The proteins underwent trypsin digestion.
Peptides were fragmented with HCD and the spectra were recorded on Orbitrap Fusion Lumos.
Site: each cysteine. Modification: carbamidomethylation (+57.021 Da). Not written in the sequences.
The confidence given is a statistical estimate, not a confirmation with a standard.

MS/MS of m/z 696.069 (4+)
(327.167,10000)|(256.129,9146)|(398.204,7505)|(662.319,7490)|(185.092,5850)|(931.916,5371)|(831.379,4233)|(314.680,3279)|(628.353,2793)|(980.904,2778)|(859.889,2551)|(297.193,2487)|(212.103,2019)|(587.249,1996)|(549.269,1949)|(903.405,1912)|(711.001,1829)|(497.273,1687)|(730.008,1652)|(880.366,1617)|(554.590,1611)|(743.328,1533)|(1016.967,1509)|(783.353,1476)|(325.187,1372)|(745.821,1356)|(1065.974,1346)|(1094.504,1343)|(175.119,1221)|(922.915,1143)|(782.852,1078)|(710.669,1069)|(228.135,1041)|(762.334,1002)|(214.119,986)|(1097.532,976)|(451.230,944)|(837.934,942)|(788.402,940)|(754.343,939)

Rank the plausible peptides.
  [Acetyl]-AAAAAVGPGLGSGPGDS[Phospho]PEGPEADAPERR [0.99]

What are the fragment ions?
y1 = 175.119, b2 = 185.092, GPG internal = 212.103, AAA internal = 214.119, a3 = 228.135, b3 = 256.129, y5²⁺ = 314.680, AVGP internal = 325.187, b4 = 327.167, b5 = 398.204, b6 = 497.273, y10²⁺ = 549.269, y16³⁺ = 587.249, y5 = 628.353, y12²⁺ = 662.319, y22³⁺ = 743.328, y13²⁺ = 745.821, y14-H3PO4²⁺ = 754.343, y23³⁺ = 762.334, y15-H3PO4²⁺ = 782.852, y15-H3PO4²⁺ isotope = 783.353, y16-H3PO4²⁺ = 831.379, y17-H3PO4²⁺ = 859.889, y16²⁺ = 880.366, y18-H3PO4²⁺ = 903.405, y19-H3PO4²⁺ = 931.916, y19²⁺ = 980.904, y21-H3PO4²⁺ = 1016.967, y10 = 1097.532

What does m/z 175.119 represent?
The peak at m/z 175.119 is y1: the last residue (R), charge 1+.

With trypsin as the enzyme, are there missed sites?
Number missed: 1, directly after R28.

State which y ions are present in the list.
y1, y5, y10, y12, y13, y16, y19, y22 and y23.

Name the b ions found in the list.
b2, b3, b4, b5 and b6.